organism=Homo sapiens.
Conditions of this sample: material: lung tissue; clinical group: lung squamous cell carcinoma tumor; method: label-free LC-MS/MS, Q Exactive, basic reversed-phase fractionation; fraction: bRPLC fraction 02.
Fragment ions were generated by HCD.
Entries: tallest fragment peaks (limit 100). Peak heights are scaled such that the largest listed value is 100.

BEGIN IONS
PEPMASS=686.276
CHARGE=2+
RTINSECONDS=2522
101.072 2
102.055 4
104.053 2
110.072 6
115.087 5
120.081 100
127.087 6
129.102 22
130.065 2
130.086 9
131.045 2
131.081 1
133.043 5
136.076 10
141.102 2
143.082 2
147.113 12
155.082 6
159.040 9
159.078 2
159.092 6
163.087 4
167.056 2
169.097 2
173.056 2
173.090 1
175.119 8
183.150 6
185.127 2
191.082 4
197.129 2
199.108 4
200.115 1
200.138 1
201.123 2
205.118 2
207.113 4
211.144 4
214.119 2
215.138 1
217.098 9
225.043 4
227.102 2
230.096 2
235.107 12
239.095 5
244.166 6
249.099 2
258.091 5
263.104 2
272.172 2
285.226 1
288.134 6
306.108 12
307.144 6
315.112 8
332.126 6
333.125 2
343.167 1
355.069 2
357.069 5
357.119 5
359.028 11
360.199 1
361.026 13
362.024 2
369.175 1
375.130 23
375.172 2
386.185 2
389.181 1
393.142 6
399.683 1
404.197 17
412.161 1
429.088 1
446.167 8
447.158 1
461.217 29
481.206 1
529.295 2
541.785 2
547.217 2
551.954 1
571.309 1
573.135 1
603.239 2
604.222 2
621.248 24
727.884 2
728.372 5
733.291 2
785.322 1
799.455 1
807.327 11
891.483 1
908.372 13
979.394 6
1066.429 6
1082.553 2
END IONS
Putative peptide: [Carbamyl]-DFSATWC[Carbamidomethyl]GPC[Carbamidomethyl]K (confidence 99%)
Mods: carbamylation on the N-terminus, carbamidomethylation on C7 and carbamidomethylation on C10; Share of listed intensity explained: 66%; Source protein: Thioredoxin (TXN, P10599); Protein's organism: Homo sapiens
Assigned peaks:
* 120.081 = immonium F
* 127.087 = internal-GP-CO
* 129.102 = y1-H2O
* 130.086 = y1-NH3
* 131.045 = a1
* 131.081 = internal-SA-CO
* 133.043 = immonium C(cam)
* 147.113 = y1
* 155.082 = internal-GP
* 159.040 = b1
* 159.078 = internal-SA
* 159.092 = immonium W
* 173.090 = internal-AT
* 207.113 = internal-FS-CO
* 217.098 = internal-FS-H2O
* 230.096 = internal-PC[Carbamidomethyl]-CO
* 235.107 = internal-FS
* 258.091 = internal-PC[Carbamidomethyl]
* 288.134 = internal-TW
* 306.108 = b2
* 307.144 = y2
* 315.112 = internal-C[Carbamidomethyl]GP
* 375.130 = b3-H2O
* 386.185 = y3-H2O
* 393.142 = b3
* 404.197 = y3
* 446.167 = b4-H2O
* 461.217 = y4
* 481.206 = y8-H2O++
* 547.217 = b5-H2O
* 604.222 = y5-NH3
* 621.248 = y5
* 733.291 = b6-H2O
* 807.327 = y6
* 908.372 = y7